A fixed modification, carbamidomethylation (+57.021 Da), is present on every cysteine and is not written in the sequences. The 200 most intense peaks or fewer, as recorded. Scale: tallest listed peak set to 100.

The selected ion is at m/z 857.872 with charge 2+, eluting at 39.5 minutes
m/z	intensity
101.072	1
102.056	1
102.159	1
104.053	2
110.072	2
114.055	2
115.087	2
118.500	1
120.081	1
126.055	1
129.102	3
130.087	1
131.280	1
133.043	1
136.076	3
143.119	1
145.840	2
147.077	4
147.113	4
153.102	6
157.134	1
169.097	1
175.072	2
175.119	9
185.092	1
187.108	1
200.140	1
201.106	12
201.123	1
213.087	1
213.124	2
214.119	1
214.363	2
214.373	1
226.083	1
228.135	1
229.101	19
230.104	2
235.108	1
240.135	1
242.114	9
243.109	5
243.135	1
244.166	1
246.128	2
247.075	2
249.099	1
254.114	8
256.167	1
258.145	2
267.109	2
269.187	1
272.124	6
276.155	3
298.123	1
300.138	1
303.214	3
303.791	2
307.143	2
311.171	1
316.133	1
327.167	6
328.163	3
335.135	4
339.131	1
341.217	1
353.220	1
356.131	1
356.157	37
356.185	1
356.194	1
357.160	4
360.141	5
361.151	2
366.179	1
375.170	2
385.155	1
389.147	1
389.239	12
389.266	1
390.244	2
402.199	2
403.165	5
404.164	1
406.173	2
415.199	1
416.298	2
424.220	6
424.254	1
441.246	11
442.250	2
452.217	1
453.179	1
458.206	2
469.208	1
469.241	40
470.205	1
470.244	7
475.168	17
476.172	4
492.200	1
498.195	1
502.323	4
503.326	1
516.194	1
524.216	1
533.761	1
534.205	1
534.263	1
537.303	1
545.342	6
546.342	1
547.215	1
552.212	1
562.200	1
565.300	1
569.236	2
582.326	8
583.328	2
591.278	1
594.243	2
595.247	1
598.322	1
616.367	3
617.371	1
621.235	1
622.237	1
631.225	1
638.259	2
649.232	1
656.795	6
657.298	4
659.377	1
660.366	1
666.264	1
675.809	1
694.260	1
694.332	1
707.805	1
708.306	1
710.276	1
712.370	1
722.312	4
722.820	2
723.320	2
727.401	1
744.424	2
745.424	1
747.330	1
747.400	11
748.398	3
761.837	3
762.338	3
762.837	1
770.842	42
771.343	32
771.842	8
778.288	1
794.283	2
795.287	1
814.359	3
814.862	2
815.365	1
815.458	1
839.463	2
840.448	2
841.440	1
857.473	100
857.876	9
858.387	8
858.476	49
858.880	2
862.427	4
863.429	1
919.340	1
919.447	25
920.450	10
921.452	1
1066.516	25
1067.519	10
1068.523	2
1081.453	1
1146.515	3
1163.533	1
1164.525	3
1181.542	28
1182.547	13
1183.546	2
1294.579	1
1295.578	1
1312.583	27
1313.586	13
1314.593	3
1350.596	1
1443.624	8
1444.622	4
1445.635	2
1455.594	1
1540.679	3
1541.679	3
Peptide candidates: {"SSPMMDFGDSDEIKR": "99%"}
PTMs: none
Formula: C70H111N19O27S2
Intensity explained: 50%
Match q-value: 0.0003
Protein match: GRIP and coiled-coil domain-containing protein 2-like (LOC116301995, A0A6P8IJG5)
Position in protein: 1402-1416
Measured neutral mass: 1713.729 Da
Cleavage: one end was not made by the enzyme
Fragment annotation:
m/z 102.056: E immonium
m/z 104.053: M immonium
m/z 120.081: F immonium
m/z 147.077: a2
m/z 175.072: b2
m/z 175.119: y1
m/z 185.092: internal-SP
m/z 201.106: internal-PM-CO
m/z 229.101: internal-PM
m/z 230.104: internal-PM iso1
m/z 243.135: internal-EI
m/z 247.075: internal-MD
m/z 254.114: b3-H2O
m/z 272.124: b3
m/z 298.123: internal-SPM-H2O
m/z 303.214: y2
m/z 316.133: internal-SPM
m/z 360.141: internal-PMM
m/z 375.170: a4
m/z 385.155: b4-H2O
m/z 403.165: b4
m/z 416.298: y3
m/z 475.168: internal-PMMD
m/z 476.172: internal-PMMD iso1
m/z 516.194: b5-H2O
m/z 533.761: y9^2+
m/z 534.205: b5
m/z 534.263: y9^2+ iso1
m/z 545.342: y4
m/z 546.342: y4 iso1
m/z 591.278: y10^2+
m/z 621.235: a6
m/z 622.237: internal-PMMDF
m/z 631.225: b6-H2O
m/z 649.232: b6
m/z 656.795: y11^2+
m/z 657.298: y11^2+ iso1
m/z 660.366: y5
m/z 722.312: y12^2+
m/z 722.820: y12^2+ iso1
m/z 723.320: y12^2+ iso2
m/z 747.400: y6
m/z 748.398: y6 iso1
m/z 761.837: y13-H2O^2+
m/z 762.338: y13-H2O^2+ iso1
m/z 762.837: y13-H2O^2+ iso2
m/z 770.842: y13^2+
m/z 771.343: y13^2+ iso1
m/z 771.842: y13^2+ iso2
m/z 778.288: b7-H2O
m/z 814.359: y14^2+
m/z 814.862: y14^2+ iso1
m/z 815.365: y14^2+ iso2
m/z 857.876: prec^2+
m/z 862.427: y7
m/z 863.429: y7 iso1
m/z 919.447: y8
m/z 920.450: y8 iso1
m/z 921.452: y8 iso2
m/z 1066.516: y9
m/z 1067.519: y9 iso1
m/z 1068.523: y9 iso2
m/z 1163.533: y10-H2O
m/z 1164.525: y10-NH3
m/z 1181.542: y10
m/z 1182.547: y10 iso1
m/z 1183.546: y10 iso2
m/z 1294.579: y11-H2O
m/z 1295.578: y11-H2O iso1
m/z 1312.583: y11
m/z 1313.586: y11 iso1
m/z 1314.593: y11 iso2
m/z 1443.624: y12
m/z 1444.622: y12 iso1
m/z 1445.635: y12 iso2
m/z 1540.679: y13
m/z 1541.679: y13 iso1

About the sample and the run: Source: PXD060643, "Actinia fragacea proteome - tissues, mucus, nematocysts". Taxonomy: Actinia fragacea. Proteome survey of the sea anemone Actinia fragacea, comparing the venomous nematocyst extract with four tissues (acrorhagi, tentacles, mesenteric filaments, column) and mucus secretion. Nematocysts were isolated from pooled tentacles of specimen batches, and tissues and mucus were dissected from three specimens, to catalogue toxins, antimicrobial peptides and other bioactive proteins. Sample details: extract: SDT buffer protein extract, trypsin digest. The peptides result from digestion with trypsin. The instrument was Q Exactive HF, and the fragmentation method was HCD.